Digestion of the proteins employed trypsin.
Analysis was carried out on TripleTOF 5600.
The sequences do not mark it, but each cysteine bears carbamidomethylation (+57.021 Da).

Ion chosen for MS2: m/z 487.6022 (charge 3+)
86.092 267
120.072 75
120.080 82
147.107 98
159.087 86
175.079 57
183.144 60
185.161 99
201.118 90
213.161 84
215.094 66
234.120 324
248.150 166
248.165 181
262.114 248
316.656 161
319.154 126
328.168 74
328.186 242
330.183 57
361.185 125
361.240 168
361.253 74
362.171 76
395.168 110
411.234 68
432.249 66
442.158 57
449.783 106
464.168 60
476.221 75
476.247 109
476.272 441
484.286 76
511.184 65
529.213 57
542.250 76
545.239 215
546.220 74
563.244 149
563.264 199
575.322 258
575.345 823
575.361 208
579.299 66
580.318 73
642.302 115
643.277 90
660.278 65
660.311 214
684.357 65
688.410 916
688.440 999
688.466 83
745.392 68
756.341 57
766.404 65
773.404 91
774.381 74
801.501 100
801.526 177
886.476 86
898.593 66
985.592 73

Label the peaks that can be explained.
147.11: y1 +K
248.17: y2 +T
361.24: y3 +I
476.27: y4 +D
575.35: y5 +V
688.41: y6 +I
801.50: y7 +I
898.59: y8 +P
449.78: y8^2
985.59: y9 +S
262.11: b2 +NF
361.19: b3 +V
476.22: b4 +D
563.24: b5 +S
660.31: b6 +P
773.40: b7 +I
886.48: b8 +I
484.29: y9-H2O^2
545.24: b5-H2O
546.22: b5-NH3
642.30: b6-H2O
643.28: b6-NH3
756.34: b7-NH3
234.12: a2
745.39: a7
185.16: internal IV-CO
213.16: internal IV
328.19: internal IVD
362.17: internal FVD
120.08: F immonium

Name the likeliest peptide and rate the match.
NFVDSPIIVDITK
Estimated confidence: 0.99

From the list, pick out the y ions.
y1, y2, y3, y4, y5, y6, y7, y8 and y9.